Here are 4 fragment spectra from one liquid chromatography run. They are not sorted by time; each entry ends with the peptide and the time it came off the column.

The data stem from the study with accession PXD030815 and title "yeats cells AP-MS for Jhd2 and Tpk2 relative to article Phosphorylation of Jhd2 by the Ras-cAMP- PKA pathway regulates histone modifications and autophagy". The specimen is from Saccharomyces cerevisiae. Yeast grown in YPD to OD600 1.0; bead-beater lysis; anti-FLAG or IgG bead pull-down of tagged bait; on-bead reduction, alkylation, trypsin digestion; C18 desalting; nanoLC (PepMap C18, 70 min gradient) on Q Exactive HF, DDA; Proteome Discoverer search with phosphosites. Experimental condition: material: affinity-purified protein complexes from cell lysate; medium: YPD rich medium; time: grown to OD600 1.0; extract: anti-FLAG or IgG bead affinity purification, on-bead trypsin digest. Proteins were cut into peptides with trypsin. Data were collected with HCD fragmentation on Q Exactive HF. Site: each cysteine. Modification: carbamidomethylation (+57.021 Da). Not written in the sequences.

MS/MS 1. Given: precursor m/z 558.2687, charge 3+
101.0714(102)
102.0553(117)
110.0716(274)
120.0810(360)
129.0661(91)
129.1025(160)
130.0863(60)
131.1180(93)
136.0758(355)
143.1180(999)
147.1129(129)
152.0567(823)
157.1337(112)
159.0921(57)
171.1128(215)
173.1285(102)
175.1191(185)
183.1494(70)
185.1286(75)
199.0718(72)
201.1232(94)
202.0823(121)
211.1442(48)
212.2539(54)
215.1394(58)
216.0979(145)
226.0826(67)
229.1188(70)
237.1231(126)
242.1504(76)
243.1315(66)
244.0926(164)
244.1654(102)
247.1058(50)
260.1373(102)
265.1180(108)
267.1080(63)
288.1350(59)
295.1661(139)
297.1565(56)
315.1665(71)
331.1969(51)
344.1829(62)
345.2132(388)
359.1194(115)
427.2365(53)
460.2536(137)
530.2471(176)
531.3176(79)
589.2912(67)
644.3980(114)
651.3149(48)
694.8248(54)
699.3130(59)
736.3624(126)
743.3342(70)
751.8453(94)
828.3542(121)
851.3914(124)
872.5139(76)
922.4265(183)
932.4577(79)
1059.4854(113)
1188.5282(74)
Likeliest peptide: GINSIEHADFEGVER (very high)
Explained peaks: [(102.06, "immonium E"), (110.07, "immonium H"), (120.08, "immonium F"), (143.12, "a2+"), (171.11, "b2+"), (175.12, "y1+"), (297.16, "INS-H2O internal"), (315.17, "INS internal"), (460.25, "y4+"), (530.25, "y9++"), (589.29, "y5+"), (651.31, "y11++"), (694.82, "y12++"), (736.36, "y6+"), (743.33, "y13-NH3++"), (751.85, "y13++"), (851.39, "y7+"), (922.43, "y8+"), (1059.49, "y9+"), (1188.53, "y10+")]
RT (min): 20.0

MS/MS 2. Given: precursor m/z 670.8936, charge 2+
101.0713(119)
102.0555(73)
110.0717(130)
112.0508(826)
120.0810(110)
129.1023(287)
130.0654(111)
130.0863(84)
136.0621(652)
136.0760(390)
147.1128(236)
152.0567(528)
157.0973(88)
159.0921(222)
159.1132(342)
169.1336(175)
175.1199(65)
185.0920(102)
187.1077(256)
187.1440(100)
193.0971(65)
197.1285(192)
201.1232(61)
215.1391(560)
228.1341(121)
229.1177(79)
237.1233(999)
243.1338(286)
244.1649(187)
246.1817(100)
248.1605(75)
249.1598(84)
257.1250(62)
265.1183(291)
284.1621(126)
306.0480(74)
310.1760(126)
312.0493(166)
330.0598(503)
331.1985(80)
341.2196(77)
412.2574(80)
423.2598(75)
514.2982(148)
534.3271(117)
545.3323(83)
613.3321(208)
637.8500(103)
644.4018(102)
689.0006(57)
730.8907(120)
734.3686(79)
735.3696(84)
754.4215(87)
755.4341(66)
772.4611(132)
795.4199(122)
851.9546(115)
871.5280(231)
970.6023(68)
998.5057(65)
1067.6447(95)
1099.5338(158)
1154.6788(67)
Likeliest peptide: SVSPVVQVAVEVK (very high)
Explained peaks: [(101.07, "immonium Q"), (102.06, "immonium E"), (129.10, "y1-H2O+"), (130.09, "y1-NH3+"), (147.11, "y1+"), (159.11, "a2+"), (187.11, "b2+"), (246.18, "y2+"), (534.33, "y10++"), (545.33, "y5+"), (644.40, "y6+"), (755.43, "y7-NH3+"), (772.46, "y7+"), (871.53, "y8+"), (970.60, "y9+"), (1067.64, "y10+"), (1154.68, "y11+")]
RT (min): 33.9

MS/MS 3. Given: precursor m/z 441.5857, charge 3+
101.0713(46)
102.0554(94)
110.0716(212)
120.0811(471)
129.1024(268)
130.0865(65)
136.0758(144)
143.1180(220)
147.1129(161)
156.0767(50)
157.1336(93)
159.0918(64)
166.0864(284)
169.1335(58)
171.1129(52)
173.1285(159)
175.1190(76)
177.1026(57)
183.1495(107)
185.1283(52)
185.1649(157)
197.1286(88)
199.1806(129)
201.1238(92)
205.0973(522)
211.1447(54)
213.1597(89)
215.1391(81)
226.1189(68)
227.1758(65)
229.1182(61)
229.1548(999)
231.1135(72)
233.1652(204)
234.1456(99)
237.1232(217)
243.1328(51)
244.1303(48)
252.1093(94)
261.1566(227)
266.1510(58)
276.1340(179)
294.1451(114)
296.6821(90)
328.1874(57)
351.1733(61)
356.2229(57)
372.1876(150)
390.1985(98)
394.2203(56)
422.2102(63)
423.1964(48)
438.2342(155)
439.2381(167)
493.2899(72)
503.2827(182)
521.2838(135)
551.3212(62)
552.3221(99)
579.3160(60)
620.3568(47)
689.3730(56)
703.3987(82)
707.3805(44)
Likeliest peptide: GLNHVVSLIENK (very high)
Explained peaks: [(102.06, "immonium E"), (110.07, "immonium H"), (129.10, "y1-H2O+"), (130.09, "y1-NH3+"), (143.12, "a2+"), (147.11, "y1+"), (171.11, "b2+"), (244.13, "y2-NH3+"), (261.16, "y2+"), (372.19, "y3-H2O+"), (390.20, "y3+"), (394.22, "a4+"), (422.21, "b4+"), (493.29, "a5+"), (503.28, "y4+"), (521.28, "b5+"), (620.36, "b6+"), (689.37, "b7-H2O+"), (703.40, "y6+"), (707.38, "b7+")]
RT (min): 23.7

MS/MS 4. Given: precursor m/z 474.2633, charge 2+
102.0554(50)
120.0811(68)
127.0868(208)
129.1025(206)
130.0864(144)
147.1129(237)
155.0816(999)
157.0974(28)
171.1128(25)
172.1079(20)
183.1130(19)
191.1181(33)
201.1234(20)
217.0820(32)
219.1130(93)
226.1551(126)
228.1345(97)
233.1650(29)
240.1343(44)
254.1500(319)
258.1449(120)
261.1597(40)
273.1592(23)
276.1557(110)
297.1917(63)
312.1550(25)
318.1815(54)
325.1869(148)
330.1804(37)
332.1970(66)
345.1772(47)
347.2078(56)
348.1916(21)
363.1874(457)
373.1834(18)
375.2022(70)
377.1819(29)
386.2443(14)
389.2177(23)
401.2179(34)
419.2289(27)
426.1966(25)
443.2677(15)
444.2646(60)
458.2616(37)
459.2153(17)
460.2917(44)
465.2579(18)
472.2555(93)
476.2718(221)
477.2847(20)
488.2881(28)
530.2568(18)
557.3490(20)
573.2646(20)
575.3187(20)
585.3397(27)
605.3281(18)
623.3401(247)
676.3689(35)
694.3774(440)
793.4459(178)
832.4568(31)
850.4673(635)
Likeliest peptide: PGVAFLSEK (very high)
Explained peaks: [(102.06, "immonium E"), (120.08, "immonium F"), (127.09, "a2+"), (129.10, "y1-H2O+"), (130.09, "y1-NH3+"), (147.11, "y1+"), (155.08, "b2+"), (157.10, "GV internal"), (171.11, "VA internal"), (183.11, "LS-H2O internal"), (191.12, "AF-CO internal"), (201.12, "LS internal"), (217.08, "SE internal"), (219.11, "AF internal"), (226.16, "a3+"), (228.13, "GVA internal"), (233.17, "FL-CO internal"), (254.15, "b3+"), (258.14, "y2-H2O+"), (261.16, "FL internal"), (276.16, "y2+"), (297.19, "a4+"), (318.18, "VAF internal"), (325.19, "b4+"), (330.18, "FLS-H2O internal"), (332.20, "AFL internal"), (345.18, "y3-H2O+"), (348.19, "FLS internal"), (363.19, "y3+"), (375.20, "GVAF internal"), (419.23, "AFLS internal"), (458.26, "y4-H2O+"), (465.26, "prec-H2O++"), (472.26, "b5+"), (476.27, "y4+"), (557.35, "a6+"), (585.34, "b6+"), (605.33, "y5-H2O+"), (623.34, "y5+"), (676.37, "y6-H2O+"), (694.38, "y6+"), (793.45, "y7+"), (832.46, "y8-H2O+"), (850.47, "y8+")]
RT (min): 50.3